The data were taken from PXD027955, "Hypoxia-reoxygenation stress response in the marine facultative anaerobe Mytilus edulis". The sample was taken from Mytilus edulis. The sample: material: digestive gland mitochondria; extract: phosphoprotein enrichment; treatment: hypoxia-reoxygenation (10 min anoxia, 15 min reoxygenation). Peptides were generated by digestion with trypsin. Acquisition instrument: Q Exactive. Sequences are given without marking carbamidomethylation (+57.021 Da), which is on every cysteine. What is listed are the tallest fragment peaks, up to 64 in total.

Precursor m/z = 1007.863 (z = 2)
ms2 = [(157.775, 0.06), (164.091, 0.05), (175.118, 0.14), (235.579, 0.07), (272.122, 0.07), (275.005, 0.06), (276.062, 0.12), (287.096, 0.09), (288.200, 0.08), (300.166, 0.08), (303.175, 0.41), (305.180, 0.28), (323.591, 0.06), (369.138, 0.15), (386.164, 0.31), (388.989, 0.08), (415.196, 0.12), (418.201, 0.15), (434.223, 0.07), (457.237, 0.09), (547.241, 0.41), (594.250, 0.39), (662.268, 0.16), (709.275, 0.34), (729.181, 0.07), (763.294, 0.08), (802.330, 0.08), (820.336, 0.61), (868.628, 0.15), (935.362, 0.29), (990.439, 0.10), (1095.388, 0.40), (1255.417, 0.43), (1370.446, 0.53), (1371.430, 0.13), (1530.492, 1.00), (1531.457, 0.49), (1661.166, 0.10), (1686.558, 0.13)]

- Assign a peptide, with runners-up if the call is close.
  VNDGVCDCCDGTDEDAGR
Assignment confidence: high

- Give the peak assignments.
    175.12 y1
  272.12 DGV internal
  276.06 CD internal
  287.10 NDG internal
  303.18 y3
  369.14 b4-NH3
  386.16 b4
  418.20 y4
  547.24 y5
  662.27 y6
  802.33 y8-H2O
  820.34 y8
  935.36 y9
  1095.39 y10
  1255.42 y11
  1370.45 y12
  1686.56 y15